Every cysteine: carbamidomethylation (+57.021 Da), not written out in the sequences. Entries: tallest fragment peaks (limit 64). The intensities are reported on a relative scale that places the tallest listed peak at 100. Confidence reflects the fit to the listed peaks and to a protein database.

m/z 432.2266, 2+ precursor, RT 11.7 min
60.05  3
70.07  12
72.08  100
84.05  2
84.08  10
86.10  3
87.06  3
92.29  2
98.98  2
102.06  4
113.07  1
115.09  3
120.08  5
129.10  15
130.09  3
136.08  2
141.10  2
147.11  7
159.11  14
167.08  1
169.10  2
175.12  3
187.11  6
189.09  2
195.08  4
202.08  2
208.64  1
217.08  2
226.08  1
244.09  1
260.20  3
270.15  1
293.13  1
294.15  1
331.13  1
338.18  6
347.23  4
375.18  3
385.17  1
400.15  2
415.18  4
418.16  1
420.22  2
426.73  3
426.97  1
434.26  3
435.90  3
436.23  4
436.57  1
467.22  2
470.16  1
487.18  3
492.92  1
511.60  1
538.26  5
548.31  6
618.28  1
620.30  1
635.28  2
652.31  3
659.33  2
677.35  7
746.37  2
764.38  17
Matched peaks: 147.11 y1 +K; 260.20 y2 +I; 347.23 y3 +S; 434.26 y4 +S; 548.31 y5 +N; 677.35 y6 +E; 764.38 y7 +S; 187.11 b2 +VS; 129.10 y1-H2O; 130.09 y1-NH3; 659.33 y6-H2O; 746.37 y7-H2O; 169.10 b2-H2O; 159.11 a2; 189.09 int SE-CO; 202.08 int NS; 217.08 int SE; 226.08 int EN-H2O; 244.09 int EN; 331.13 int SEN; 418.16 int SENS; 60.05 Imm-S; 72.08 Imm-V; 84.05 Imm-E-H2O; 84.08 Imm-K-NH3; 86.10 Imm-L/I; 87.06 Imm-N; 102.06 Imm-E
Plausible peptides:
- VSENSSIK (confidence 99%)
Modifications: none; Chemical formula: C35H62N10O15; Monoisotopic mass: 862.4396 Da; Error: -1.1 ppm; Intensity explained: 70%; Backbone bonds with an ion: 7 of 7; Protein match: Alpha-mannosidase (FUG_LOCUS477286, A0A4E9EHA3); Residues: 861-868; Measured neutral mass: 862.439 Da; Residues whose order the peaks leave open: none

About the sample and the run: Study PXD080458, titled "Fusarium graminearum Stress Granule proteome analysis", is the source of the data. Species sampled: Fusarium graminearum. Sample conditions: extract: stress granule-enriched fraction. The sample was digested using trypsin. Data were collected on Q Exactive.